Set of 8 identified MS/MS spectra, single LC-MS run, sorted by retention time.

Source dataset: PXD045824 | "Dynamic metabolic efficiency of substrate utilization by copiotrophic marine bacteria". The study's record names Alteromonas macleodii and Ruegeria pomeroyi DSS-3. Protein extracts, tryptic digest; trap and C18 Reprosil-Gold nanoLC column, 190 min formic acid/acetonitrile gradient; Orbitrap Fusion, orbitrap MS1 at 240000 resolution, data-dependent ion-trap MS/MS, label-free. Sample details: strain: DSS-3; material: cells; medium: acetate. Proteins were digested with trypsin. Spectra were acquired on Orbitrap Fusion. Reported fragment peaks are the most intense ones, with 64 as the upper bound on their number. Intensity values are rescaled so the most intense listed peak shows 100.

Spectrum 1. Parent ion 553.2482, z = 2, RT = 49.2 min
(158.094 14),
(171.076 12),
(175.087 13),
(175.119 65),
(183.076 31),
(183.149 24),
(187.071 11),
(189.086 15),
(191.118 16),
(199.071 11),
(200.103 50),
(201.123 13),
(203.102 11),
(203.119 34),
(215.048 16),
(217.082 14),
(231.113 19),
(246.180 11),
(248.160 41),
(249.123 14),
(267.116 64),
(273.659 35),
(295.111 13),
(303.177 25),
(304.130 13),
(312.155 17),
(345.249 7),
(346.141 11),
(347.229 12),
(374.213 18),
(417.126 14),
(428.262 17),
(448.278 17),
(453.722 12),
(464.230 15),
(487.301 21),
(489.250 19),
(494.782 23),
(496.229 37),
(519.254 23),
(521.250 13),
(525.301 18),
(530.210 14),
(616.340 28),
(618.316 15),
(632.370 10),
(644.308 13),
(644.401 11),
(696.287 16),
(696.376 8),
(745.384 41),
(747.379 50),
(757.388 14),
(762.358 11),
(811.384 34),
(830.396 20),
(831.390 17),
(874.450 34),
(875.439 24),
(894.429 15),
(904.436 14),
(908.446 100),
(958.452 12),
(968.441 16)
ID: M[Oxidation]FDTM[Oxidation]TVTK
Posterior probability: 90%
Mods: oxidation on M1 and oxidation on M5
Precursor error: -1.2 ppm
Assigned peaks:
b_2-CH4SO: 231.113
y_2: 248.160
a_2: 267.116
b_2: 295.111
b_3-CH4SO: 346.141
y_3: 347.229
y_4: 448.278
precursor-CH4SO++: 521.250
y_7: 811.384
y_8: 958.452

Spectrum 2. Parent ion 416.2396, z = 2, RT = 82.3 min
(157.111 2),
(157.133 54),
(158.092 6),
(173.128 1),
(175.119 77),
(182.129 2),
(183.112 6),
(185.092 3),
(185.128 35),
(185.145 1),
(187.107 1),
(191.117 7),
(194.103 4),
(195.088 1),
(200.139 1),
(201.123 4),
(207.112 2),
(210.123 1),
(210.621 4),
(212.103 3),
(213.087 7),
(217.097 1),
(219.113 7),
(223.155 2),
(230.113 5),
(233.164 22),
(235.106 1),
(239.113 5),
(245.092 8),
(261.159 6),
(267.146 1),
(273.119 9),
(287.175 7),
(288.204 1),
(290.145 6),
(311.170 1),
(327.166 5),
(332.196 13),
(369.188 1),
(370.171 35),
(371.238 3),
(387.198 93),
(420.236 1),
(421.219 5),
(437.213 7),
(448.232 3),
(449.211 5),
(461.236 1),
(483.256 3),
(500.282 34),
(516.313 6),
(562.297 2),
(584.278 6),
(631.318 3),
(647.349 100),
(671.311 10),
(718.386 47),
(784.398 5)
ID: LAFLPDR
Posterior probability: 99%
Mods: none
Precursor error: -0.5 ppm
Assigned peaks:
a_2: 157.133
y_1-NH3: 158.092
y_1: 175.119
internal-PD-CO: 185.092
b_2: 185.128
internal-AF-CO: 191.117
internal-PD: 213.087
internal-AF: 219.113
internal-FL-CO: 233.164
internal-FL: 261.159
y_2-NH3: 273.119
y_2: 290.145
b_3: 332.196
y_3-H2O: 369.188
y_3-NH3: 370.171
y_3: 387.198
y_4-NH3: 483.256
y_4: 500.282
y_5: 647.349
y_6: 718.386
Another precursor seems to contribute: QVTHISFFDR [z=3] - y_3 437.213, y_4 584.278, y_5 671.311, y_6 784.398

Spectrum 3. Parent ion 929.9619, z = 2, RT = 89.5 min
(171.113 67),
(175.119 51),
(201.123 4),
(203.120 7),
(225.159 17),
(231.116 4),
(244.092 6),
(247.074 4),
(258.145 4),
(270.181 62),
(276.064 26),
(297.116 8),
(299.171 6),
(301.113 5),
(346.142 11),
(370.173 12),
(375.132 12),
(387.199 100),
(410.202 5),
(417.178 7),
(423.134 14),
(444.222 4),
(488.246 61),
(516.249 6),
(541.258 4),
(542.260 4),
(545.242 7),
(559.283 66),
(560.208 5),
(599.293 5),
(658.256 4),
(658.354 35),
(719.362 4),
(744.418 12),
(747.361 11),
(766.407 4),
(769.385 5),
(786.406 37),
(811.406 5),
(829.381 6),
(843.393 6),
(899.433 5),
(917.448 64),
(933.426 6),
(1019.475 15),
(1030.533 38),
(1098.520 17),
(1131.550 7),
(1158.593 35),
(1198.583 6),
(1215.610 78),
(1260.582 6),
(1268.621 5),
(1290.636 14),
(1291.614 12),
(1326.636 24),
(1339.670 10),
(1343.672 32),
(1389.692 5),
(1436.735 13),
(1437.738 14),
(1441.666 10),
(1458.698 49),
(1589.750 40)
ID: VAVMDQGQLMQVATPDR
Posterior probability: 99%
Mods: none
Precursor error: +0.8 ppm
Assigned peaks:
b_2: 171.113
y_1: 175.119
internal-VM-CO: 203.120
internal-VM: 231.116
internal-DQ: 244.092
internal-MD: 247.074
b_3: 270.181
internal-GQL: 299.171
internal-DQG: 301.113
internal-VMD: 346.142
y_3-NH3: 370.173
internal-MDQ: 375.132
y_3: 387.199
internal-AVMD: 417.178
y_4: 488.246
b_5: 516.249
y_5-NH3: 542.260
y_5: 559.283
y_6: 658.354
y_7-NH3: 769.385
y_7: 786.406
b_8: 829.381
y_8-H2O: 899.433
y_8: 917.448
y_9: 1030.533
y_10: 1158.593
y_11-NH3: 1198.583
y_11: 1215.610
y_12-NH3: 1326.636
y_12: 1343.672
y_13-NH3: 1441.666
y_13: 1458.698
y_14: 1589.750
Another precursor seems to contribute: AASRPVNDSAEVAQVGTISANGESEIGR [z=3] - y_7 747.361, b_8 811.406, y_10 1019.475, b_11 1098.520, b_13 1268.621, y_14 1389.692

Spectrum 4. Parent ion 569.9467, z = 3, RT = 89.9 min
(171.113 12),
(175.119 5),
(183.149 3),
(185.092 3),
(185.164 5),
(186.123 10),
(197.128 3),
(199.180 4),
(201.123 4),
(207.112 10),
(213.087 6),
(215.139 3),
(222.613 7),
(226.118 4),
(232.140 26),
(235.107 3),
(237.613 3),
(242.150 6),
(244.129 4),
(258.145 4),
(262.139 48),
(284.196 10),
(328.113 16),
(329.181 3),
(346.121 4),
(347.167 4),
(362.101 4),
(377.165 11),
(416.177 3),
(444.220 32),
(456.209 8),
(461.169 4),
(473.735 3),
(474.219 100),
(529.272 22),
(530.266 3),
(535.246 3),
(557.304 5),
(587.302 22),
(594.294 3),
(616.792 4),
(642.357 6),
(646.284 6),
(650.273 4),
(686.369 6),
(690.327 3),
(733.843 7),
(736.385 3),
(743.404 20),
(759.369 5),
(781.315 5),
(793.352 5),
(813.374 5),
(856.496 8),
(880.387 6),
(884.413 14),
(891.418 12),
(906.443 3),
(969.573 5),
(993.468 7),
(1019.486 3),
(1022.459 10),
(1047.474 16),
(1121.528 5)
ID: AGISFGKDDMVIPDDK
Posterior probability: 99%
Mods: none
Precursor error: -0.2 ppm
Assigned peaks:
internal-GI: 171.113
internal-PD-CO: 185.092
internal-GK: 186.123
internal-IS: 201.123
internal-SF-CO: 207.112
internal-PD: 213.087
internal-SF: 235.107
y_4++: 237.613
b_3: 242.150
y_2-H2O: 244.129
internal-GIS: 258.145
y_2: 262.139
internal-PDD: 328.113
b_4: 329.181
internal-DDM: 362.101
y_3: 377.165
internal-GKDD: 416.177
y_4-H2O: 456.209
internal-DDMV: 461.169
y_4: 474.219
y_5: 587.302
y_11++: 616.792
y_6: 686.369
y_12++: 690.327
y_13++: 733.843
b_8-NH3: 759.369
b_9: 891.418
b_10: 1022.459
y_9: 1047.474
b_11: 1121.528

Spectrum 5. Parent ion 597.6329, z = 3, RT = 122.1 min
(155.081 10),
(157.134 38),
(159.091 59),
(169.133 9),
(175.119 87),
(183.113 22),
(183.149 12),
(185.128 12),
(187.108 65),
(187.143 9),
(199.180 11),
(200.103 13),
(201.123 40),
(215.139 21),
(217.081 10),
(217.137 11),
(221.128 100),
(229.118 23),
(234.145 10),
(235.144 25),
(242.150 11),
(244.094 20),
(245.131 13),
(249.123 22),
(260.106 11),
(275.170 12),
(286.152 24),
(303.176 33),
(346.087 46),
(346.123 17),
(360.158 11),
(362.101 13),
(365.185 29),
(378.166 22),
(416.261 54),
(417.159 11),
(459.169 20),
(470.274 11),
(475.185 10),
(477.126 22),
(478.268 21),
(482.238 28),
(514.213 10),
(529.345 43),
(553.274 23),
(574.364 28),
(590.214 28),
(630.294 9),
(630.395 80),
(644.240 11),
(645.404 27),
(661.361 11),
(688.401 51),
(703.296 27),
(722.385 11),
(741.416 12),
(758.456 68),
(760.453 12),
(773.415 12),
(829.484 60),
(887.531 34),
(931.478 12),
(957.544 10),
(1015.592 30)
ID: LDDDMLMQAQTLLQR
Posterior probability: 99%
Mods: none
Precursor error: +3.7 ppm
Assigned peaks:
y_1: 175.119
a_2: 201.123
b_2: 229.118
y_2-NH3: 286.152
y_2: 303.176
internal-DDD: 346.087
internal-DML: 360.158
internal-DDM: 362.101
y_3: 416.261
b_4: 459.169
y_8-H2O++: 470.274
internal-DDML: 475.185
internal-DDDM: 477.126
y_4: 529.345
b_5: 590.214
y_5: 630.395
b_6: 703.296
y_6-NH3: 741.416
y_6: 758.456
y_7: 829.484
y_8: 957.544

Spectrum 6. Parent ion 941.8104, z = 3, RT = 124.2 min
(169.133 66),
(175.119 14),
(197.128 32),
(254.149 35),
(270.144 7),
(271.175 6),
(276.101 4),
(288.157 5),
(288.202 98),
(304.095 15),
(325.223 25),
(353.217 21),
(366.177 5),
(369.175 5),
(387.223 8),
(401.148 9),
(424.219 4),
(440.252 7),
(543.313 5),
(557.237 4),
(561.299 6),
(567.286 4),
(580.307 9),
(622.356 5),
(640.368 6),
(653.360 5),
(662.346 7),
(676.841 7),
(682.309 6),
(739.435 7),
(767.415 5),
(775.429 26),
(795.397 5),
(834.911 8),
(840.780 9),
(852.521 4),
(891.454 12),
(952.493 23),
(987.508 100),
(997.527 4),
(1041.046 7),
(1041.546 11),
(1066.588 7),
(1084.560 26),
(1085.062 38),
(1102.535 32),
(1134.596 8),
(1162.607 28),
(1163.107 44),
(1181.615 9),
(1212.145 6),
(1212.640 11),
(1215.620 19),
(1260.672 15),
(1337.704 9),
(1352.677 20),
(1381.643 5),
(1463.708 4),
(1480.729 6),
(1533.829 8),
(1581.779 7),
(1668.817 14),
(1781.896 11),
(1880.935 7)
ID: DGMPVGVSSLVLSTQHLDPDLTSADIR
Posterior probability: 99%
Mods: none
Precursor error: -0.9 ppm
Assigned peaks:
internal-PV-CO: 169.133
y_1: 175.119
internal-PV: 197.128
internal-PVG: 254.149
internal-SSL-H2O: 270.144
y_2-NH3: 271.175
a_3: 276.101
internal-SSL: 288.157
y_2: 288.202
b_3: 304.095
internal-PVGV: 353.217
internal-HLD: 366.177
internal-VSSL: 387.223
b_4: 401.148
internal-PVGVS: 440.252
b_6: 557.237
y_5: 561.299
y_6: 662.346
y_12++: 676.841
y_7: 775.429
y_15++: 834.911
y_24+++: 840.780
y_16++: 891.454
y_9: 987.508
y_18++: 997.527
y_19++: 1041.046
y_19++ isotope: 1041.546
y_20++: 1084.560
y_20++ isotope: 1085.062
y_10: 1102.535
y_22++: 1162.607
y_22++ isotope: 1163.107
y_23++: 1212.145
y_23++ isotope: 1212.640
y_11: 1215.620
y_24++: 1260.672
y_12: 1352.677
y_13-NH3: 1463.708
y_13: 1480.729
y_14: 1581.779
y_15: 1668.817
y_16: 1781.896

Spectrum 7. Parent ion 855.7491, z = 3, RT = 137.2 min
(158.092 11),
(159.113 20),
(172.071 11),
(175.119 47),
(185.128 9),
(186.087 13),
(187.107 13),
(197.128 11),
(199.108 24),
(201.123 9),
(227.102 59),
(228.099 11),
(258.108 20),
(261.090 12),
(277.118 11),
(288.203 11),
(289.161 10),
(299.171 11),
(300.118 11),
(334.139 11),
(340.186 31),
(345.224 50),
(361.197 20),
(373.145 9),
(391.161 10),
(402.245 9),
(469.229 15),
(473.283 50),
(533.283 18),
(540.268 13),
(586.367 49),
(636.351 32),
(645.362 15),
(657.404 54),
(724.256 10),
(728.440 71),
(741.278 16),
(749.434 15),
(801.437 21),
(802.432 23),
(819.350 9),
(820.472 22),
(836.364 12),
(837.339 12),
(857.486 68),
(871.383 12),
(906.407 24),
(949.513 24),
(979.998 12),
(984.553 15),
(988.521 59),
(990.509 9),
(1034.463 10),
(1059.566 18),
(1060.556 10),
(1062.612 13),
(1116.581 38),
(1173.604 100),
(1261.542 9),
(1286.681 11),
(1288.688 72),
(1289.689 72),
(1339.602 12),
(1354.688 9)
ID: GNNSAENALYSGTLGGAMEAALQGLR
Posterior probability: 99%
Mods: none
Precursor error: -1.3 ppm
Assigned peaks:
y_1-NH3: 158.092
b_2: 172.071
y_1: 175.119
internal-AL: 185.128
internal-NA: 186.087
internal-ME: 261.090
y_2: 288.203
internal-NAL: 299.171
y_3: 345.224
b_4: 373.145
y_4: 473.283
y_5: 586.367
y_6: 657.404
y_7: 728.440
b_8-NH3: 741.278
y_8: 857.486
b_9: 871.383
y_9: 988.521
y_10: 1059.566
y_11: 1116.581
y_12: 1173.604
b_13-H2O: 1261.542
y_13: 1286.681
Another precursor seems to contribute: SVTSFEANPELVPEIEALYALNR [z=3] - b_2 187.107, y_2 289.161, y_3 402.245, y_6 749.434, y_7 820.472, y_8 949.513, y_11 1288.688

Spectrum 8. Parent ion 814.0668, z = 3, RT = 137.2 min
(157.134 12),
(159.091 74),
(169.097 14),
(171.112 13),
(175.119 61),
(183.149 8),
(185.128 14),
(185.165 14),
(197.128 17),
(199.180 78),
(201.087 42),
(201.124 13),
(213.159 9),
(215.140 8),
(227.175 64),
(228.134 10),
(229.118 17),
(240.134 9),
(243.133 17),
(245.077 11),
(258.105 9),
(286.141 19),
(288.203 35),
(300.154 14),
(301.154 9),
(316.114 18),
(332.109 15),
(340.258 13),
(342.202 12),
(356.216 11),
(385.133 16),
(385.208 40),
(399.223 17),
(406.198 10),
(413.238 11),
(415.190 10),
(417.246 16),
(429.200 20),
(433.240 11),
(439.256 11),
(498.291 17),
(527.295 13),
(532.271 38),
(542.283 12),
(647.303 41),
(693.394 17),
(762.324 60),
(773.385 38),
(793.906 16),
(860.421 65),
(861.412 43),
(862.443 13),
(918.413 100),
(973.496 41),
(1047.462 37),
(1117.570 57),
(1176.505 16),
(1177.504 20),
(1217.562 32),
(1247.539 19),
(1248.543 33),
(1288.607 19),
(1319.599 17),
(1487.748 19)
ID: LGIDVPVIEWAAEEGVDDDEIR
Posterior probability: 99%
Mods: none
Precursor error: -0.8 ppm
Assigned peaks:
immonium W: 159.091
b_2: 171.112
y_1: 175.119
internal-GID: 286.141
y_2: 288.203
internal-EEG: 316.114
internal-VIE: 342.202
internal-GIDV: 385.208
b_4: 399.223
y_3: 417.246
internal-PVIE: 439.256
b_5: 498.291
y_4: 532.271
y_5: 647.303
y_6: 762.324
y_8: 918.413
y_9: 1047.462
y_10: 1176.505
y_10 isotope: 1177.504
y_11: 1247.539